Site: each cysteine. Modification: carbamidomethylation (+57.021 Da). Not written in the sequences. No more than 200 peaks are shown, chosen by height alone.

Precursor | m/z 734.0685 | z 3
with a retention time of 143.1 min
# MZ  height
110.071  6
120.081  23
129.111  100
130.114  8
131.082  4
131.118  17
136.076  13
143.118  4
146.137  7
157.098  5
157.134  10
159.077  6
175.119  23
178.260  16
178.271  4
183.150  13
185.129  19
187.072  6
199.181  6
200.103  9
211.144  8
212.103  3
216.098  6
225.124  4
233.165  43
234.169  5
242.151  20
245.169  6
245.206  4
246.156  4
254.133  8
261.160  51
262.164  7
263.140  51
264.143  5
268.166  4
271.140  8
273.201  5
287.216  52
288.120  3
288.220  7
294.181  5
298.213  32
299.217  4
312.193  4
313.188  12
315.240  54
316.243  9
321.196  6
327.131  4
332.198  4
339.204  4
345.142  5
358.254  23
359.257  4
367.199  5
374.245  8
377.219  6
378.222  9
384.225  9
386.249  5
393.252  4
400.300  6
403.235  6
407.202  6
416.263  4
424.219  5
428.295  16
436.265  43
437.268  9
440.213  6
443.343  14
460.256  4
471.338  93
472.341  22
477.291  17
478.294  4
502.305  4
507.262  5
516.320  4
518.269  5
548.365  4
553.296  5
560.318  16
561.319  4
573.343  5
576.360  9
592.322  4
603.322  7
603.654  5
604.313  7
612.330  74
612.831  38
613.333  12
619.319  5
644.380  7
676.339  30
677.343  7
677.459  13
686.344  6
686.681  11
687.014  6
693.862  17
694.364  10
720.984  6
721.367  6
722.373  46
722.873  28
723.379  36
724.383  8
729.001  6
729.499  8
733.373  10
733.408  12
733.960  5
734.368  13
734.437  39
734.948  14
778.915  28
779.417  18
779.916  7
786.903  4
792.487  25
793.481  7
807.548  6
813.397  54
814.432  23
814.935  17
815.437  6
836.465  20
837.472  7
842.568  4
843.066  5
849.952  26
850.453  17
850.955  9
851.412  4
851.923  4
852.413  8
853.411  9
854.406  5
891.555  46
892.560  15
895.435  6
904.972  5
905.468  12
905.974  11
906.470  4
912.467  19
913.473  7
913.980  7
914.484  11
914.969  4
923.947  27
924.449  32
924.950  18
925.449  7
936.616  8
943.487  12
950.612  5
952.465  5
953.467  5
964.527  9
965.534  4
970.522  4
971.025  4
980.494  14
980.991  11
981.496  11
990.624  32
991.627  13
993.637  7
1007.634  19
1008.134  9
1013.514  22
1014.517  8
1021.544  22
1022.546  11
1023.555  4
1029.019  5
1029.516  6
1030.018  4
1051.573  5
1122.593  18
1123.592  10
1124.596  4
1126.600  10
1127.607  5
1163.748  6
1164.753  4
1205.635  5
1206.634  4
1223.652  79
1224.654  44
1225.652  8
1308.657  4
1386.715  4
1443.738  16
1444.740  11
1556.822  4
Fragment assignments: 175.12 is y1 | 518.27 is y5 | 619.32 is y6 | 676.34 is y7 | 813.40 is y8 | 407.20 is y8++ | 912.47 is y9 | 1013.51 is y10 | 507.26 is y10++ | 1126.60 is y11 | 1223.65 is y12 | 612.33 is y12++ | 1386.72 is y13 | 693.86 is y13++ | 1443.74 is y14 | 722.37 is y14++ | 1556.82 is y15 | 778.92 is y15++ | 814.43 is y16++ | 849.95 is y17++ | 970.52 is y19++ | 261.16 is b2 | 374.25 is b3 | 502.31 is b4 | 573.34 is b5 | 644.38 is b6 | 895.44 is y9-NH3 | 1205.64 is y12-H2O | 603.32 is y12-H2O++ | 904.97 is y18-H2O++ | 905.47 is y18-NH3++ | 233.17 is a2 | 216.10 is int(GTG) | 242.15 is int(AIG) | 271.14 is int(QAA) | 294.18 is int(PLT-H2O) | 312.19 is int(PLT) | 313.19 is int(IQA) | 384.23 is int(IQAA) | 110.07 is immonium H | 120.08 is immonium F | 136.08 is immonium Y | 234.17 is a2 isotope | 262.16 is b2 isotope | 612.83 is y12++ isotope | 613.33 is y12++ 2nd isotope | 677.34 is y7 isotope | 694.36 is y13++ isotope | 722.87 is y14++ isotope | 723.38 is y14++ 2nd isotope | 779.42 is y15++ isotope | 779.92 is y15++ 2nd isotope | 814.94 is y16++ isotope | 815.44 is y16++ 2nd isotope | 850.45 is y17++ isotope | 850.96 is y17++ 2nd isotope | 905.97 is y18-NH3++ isotope | 906.47 is y18-NH3++ 2nd isotope | 913.47 is y9 isotope | 971.03 is y19++ isotope | 1014.52 is y10 isotope | 1127.61 is y11 isotope | 1206.63 is y12-H2O isotope | 1224.65 is y12 isotope | 1225.65 is y12 2nd isotope | 1444.74 is y14 isotope
Hits:
1) FLIQAAIGYPLTVHGTGGQTR (confidence 0.99)
PTMs: none | Molecular formula: C100H158N28O28 | Mass error: +1.7 ppm | Backbone bonds with an ion: 16 of 20 | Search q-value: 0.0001 | Measured neutral mass: 2199.184 Da | Stretches of unproven order: F1-L2, G17-T20

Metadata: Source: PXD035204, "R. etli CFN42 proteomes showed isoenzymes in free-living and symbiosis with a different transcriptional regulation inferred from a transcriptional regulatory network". Species of origin: Rhizobium etli CFN 42. Conditions of this sample: strain: CFN42; material: free-living cells; setting: free-living culture; time: 6 h growth; medium: minimal medium with ammonium chloride and succinate. The protease used was trypsin. Acquisition: HCD on LTQ.